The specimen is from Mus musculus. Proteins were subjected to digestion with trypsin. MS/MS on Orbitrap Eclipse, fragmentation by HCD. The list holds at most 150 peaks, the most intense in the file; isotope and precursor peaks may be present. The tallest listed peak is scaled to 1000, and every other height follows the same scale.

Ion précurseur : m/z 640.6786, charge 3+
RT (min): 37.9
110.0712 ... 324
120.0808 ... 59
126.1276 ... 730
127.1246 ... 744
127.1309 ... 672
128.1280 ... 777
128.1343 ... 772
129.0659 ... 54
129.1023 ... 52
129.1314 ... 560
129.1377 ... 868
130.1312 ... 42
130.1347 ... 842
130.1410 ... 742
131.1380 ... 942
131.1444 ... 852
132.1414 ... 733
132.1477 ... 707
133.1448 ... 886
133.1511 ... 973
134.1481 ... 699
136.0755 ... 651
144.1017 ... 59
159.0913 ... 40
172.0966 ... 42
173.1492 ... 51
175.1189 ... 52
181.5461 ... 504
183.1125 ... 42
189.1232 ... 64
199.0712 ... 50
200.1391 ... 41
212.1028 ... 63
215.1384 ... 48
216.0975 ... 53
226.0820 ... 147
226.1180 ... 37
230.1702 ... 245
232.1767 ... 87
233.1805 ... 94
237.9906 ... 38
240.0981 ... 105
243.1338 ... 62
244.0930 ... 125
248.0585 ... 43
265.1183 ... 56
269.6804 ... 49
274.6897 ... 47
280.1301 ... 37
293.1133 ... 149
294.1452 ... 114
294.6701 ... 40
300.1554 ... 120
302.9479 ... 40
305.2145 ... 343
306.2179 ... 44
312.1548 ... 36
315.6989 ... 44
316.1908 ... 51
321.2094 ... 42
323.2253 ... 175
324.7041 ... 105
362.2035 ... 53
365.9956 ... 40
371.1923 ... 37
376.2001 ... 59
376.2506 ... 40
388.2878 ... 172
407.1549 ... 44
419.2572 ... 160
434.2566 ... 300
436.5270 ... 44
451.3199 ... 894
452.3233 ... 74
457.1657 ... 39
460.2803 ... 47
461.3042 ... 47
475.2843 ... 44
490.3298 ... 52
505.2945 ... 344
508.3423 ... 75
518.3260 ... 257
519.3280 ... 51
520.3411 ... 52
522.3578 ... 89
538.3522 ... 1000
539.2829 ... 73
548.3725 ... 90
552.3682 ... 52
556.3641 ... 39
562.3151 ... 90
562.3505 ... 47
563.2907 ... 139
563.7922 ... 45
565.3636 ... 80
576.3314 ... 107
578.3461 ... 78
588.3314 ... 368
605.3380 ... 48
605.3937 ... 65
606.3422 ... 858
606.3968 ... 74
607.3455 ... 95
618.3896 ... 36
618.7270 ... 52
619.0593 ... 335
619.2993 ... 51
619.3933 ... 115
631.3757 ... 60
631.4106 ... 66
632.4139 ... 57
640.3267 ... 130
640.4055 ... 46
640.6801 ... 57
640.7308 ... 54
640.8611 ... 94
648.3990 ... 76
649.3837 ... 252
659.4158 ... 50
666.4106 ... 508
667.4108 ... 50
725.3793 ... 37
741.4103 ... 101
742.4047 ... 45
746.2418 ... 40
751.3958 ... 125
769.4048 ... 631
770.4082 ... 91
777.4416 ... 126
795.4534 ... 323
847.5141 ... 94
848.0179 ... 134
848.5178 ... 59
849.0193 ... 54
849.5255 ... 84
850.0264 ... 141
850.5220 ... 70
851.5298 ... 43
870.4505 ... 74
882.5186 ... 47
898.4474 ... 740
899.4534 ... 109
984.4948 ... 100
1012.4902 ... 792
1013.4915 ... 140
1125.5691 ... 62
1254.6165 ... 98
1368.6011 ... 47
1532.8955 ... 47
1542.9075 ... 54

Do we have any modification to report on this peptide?
Yes, record a TMTpro tag on the N-terminus and a TMTpro tag on K11.

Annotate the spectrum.
451.3199	y1
538.3522	y2
269.6804	y2²⁺
666.4106	y3
795.4534	y4
434.2566	b1
505.2945	b2
606.3422	b3
769.4048	b4
898.4474	b5
1012.4902	b6
1125.5691	b7
1254.6165	b8
520.3411	y2-H2O
648.3990	y3-H2O
649.3837	y3-NH3
324.7041	y3-H2O²⁺
777.4416	y4-H2O
588.3314	b3-H2O
751.3958	b4-H2O
578.3461	a3
741.4103	a4
870.4505	a5
984.4948	a6
640.6801	precursor³⁺
215.1384	int LE-CO
216.0975	int QS
226.0820	int EN-H2O
243.1338	int LE
244.0930	int EN
265.1183	int TY
293.1133	int YE
371.1923	int LEQ
407.1549	int YEN
136.0755	imm Y
305.2145	whole tag
126.1276	reporter
127.1246	reporter
127.1309	reporter
128.1280	reporter
128.1343	reporter
129.1314	reporter
129.1377	reporter
130.1312	reporter
130.1347	reporter
130.1410	reporter
131.1380	reporter
131.1444	reporter
132.1414	reporter
132.1477	reporter
133.1448	reporter
133.1511	reporter
134.1481	reporter
306.2179	whole tag isotope
452.3233	y1 isotope
607.3455	b3 isotope
667.4108	y3 isotope
770.4082	b4 isotope
899.4534	b5 isotope
1013.4915	b6 isotope

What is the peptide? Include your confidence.
[TMTpro]-EATYENLEQSK[TMTpro] - very high